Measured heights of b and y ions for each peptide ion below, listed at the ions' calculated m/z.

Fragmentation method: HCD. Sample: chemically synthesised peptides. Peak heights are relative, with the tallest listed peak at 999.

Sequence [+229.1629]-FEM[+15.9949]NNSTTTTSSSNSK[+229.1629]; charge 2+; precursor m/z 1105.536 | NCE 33
376.276: 585 = y1+
377.239: 658 = b1+
463.308: 475 = y2+
506.281: 999 = b2+
577.351: 402 = y3+
653.317: 183 = b3+
664.383: 366 = y4+
751.415: 426 = y5+
767.360: 158 = b4+
838.447: 670 = y6+
881.402: 183 = b5+
939.494: 524 = y7+
968.435: 122 = b6+
1040.542: 500 = y8+
1069.482: 134 = b7+
1141.590: 463 = y9+
1170.530: 85 = b8+
1242.637: 244 = y10+
1271.578: 110 = b9+
1329.670: 195 = y11+
1443.712: 110 = y12+
1557.755: 85 = y13+

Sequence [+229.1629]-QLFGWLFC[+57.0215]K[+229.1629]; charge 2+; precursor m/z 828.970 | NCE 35
358.229: 999 = b1+
376.276: 330 = y1+
471.313: 729 = b2+
536.306: 430 = y2+
618.381: 470 = b3+
675.403: 280 = b4+
683.375: 549 = y3+
796.459: 410 = y4+
861.482: 320 = b5+
974.566: 230 = b6+
982.538: 140 = y5+
1039.560: 350 = y6+
1121.635: 100 = b7+
1186.628: 260 = y7+
1299.712: 230 = y8+

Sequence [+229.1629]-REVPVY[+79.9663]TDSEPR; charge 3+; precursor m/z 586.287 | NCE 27
175.119: 20 = y1+
193.639: 10 = b1++
258.161: 170 = b2++
272.172: 779 = y2+
307.695: 999 = b3++
356.221: 20 = b4++
405.755: 70 = b5++
488.246: 160 = y4+
515.314: 30 = b2+
527.270: 50 = b6++
572.240: 130 = y9++
577.794: 20 = b7++
603.273: 20 = y5+
614.382: 100 = b3+
635.308: 230 = b8++
678.824: 30 = b9++
704.321: 30 = y6+
743.345: 290 = b10++
947.351: 20 = y7+
1143.472: 180 = y9+

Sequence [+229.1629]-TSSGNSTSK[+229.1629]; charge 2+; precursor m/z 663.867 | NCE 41
331.218: 999 = b1+
376.276: 979 = y1+
418.250: 599 = b2+
463.308: 899 = y2+
505.282: 310 = b3+
562.303: 220 = b4+
564.355: 639 = y3+
651.387: 549 = y4+
676.346: 579 = b5+
763.378: 210 = b6+
822.452: 619 = y6+
864.426: 300 = b7+
909.484: 270 = y7+
951.458: 519 = b8+
996.516: 709 = y8+

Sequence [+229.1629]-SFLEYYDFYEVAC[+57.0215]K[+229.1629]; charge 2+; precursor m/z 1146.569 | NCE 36
317.202: 220 = b1+
376.276: 460 = y1+
464.271: 490 = b2+
536.306: 310 = y2+
577.355: 440 = b3+
607.344: 410 = y3+
706.412: 999 = y4+
835.455: 200 = y5+
869.461: 420 = b5+
998.518: 100 = y6+
1032.524: 90 = b6+
1145.586: 290 = y7+
1147.551: 629 = b7+
1260.613: 120 = y8+
1294.619: 120 = b8+
1457.683: 120 = b9+
1586.740: 400 = y10+

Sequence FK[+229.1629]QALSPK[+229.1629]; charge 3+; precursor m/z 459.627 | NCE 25
237.168: 340 = y2++
253.170: 20 = b2++
280.684: 150 = y3++
317.200: 390 = b3++
352.718: 220 = b4++
376.276: 240 = y1+
409.260: 90 = b5++
452.776: 110 = b6++
473.328: 999 = y2+
505.334: 350 = b2+
560.361: 779 = y3+
615.403: 20 = y7++
633.392: 110 = b3+
673.445: 280 = y4+
704.429: 180 = b4+
744.482: 70 = y5+
817.513: 80 = b5+
904.545: 70 = b6+

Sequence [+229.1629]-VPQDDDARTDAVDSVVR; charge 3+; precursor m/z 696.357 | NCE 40
175.119: 829 = y1+
274.187: 80 = y2+
329.239: 999 = b1+
373.256: 40 = y3+
426.291: 20 = b2+
460.288: 939 = y4+
554.350: 70 = b3+
563.788: 20 = b8++
575.315: 150 = y5+
594.820: 579 = y11++
652.334: 130 = y12++
669.377: 90 = b4+
671.825: 110 = b10++
674.383: 80 = y6+
707.344: 60 = b11++
709.847: 70 = y13++
745.420: 310 = y7+
756.878: 20 = b12++
767.361: 20 = y14++
784.404: 60 = b5+
814.392: 120 = b13++
857.908: 50 = b14++
860.447: 110 = y8+
879.916: 120 = y16++
899.431: 140 = b6+
956.976: 10 = b16++
961.495: 140 = y9+
970.468: 20 = b7+

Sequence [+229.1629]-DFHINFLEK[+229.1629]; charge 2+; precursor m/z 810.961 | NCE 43
345.197: 999 = b1+
376.276: 490 = y1+
428.729: 70 = b5++
492.266: 689 = b2+
505.318: 310 = y2+
565.332: 20 = y7++
618.402: 220 = y3+
629.324: 929 = b3+
742.409: 190 = b4+
765.471: 160 = y4+
856.451: 240 = b5+
879.514: 270 = y5+
992.598: 120 = y6+
1003.520: 100 = b6+
1116.604: 30 = b7+
1129.657: 30 = y7+
1245.646: 20 = b8+
1276.725: 20 = y8+

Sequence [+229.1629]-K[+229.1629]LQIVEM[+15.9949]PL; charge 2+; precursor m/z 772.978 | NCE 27
229.155: 380 = y2+
376.190: 80 = y3+
471.331: 60 = b4++
505.233: 20 = y4+
520.865: 100 = b5++
585.387: 300 = b6++
587.428: 20 = b1+
658.904: 999 = b7++
700.512: 10 = b2+
707.431: 30 = b8++
828.571: 20 = b3+
941.655: 40 = b4+
1040.723: 60 = b5+
1169.766: 90 = b6+
1316.801: 100 = b7+

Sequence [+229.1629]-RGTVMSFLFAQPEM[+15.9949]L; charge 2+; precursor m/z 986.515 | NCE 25
279.137: 200 = y2+
386.271: 20 = b1+
408.180: 30 = y3+
505.233: 999 = y4+
544.340: 30 = b3+
561.321: 30 = b8++
633.291: 90 = y5+
634.855: 40 = b9++
643.409: 110 = b4+
670.373: 80 = b10++
704.328: 30 = y6+
734.403: 380 = b11++
774.449: 50 = b5+
847.450: 170 = b13++
851.397: 50 = y7+
861.481: 20 = b6+
920.968: 150 = b14++
1008.550: 50 = b7+
1121.634: 70 = b8+
1268.702: 70 = b9+
1339.739: 120 = b10+
1467.798: 390 = b11+